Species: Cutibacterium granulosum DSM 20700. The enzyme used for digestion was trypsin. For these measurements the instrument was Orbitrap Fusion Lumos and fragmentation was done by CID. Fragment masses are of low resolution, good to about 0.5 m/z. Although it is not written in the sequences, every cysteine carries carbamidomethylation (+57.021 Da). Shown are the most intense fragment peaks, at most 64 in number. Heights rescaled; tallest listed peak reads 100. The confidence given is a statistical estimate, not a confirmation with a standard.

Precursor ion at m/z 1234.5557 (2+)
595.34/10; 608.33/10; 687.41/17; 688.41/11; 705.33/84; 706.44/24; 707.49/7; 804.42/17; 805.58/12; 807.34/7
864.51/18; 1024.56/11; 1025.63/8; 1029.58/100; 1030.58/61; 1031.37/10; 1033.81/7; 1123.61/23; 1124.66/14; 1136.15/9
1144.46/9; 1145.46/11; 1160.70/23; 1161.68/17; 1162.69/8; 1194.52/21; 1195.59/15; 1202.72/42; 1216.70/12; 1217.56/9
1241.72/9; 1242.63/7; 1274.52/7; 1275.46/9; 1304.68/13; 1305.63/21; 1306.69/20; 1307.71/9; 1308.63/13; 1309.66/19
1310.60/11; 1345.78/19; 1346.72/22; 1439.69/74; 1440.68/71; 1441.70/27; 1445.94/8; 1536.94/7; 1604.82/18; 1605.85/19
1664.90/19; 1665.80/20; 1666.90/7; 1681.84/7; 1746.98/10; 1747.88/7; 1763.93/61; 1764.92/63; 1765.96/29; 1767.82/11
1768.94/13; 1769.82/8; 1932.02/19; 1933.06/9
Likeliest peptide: VHDSVYYCVANMPGAVPHTSTY (confidence 99%)
Monoisotopic mass: 2467.0937 Da | Error: +1.3 ppm | Matched intensity: 67% | Backbone bonds with an ion: 11 of 21 | Source protein: Alanine dehydrogenase (H641_02918, U1F0M3) | Neutral mass: 2467.097 Da | Cleavage: one end was not made by the enzyme | Residues whose order the peaks leave open: V1-Y6, G14-A15, H18-Y22
Identified fragments: 608.33 = y5, 705.33 = y6, 804.42 = y7, 1029.58 = y10, 1160.70 = y11, 1274.52 = y12, 1345.78 = y13, 1604.82 = y15, 1767.82 = y16, 864.51 = b7, 1024.56 = b8, 1123.61 = b9, 1194.52 = b10, 1308.63 = b11, 1439.69 = b12, 1536.94 = b13, 1664.90 = b15, 1763.93 = b16, 687.41 = y6-H2O, 706.44 = y6 13C, 1025.63 = b8 13C, 1030.58 = y10 13C, 1124.66 = b9 13C, 1161.68 = y11 13C, 1195.59 = b10 13C, 1440.68 = b12 13C, 1605.85 = y15 13C, 1665.80 = b15 13C, 1764.92 = b16 13C, 1768.94 = y16 13C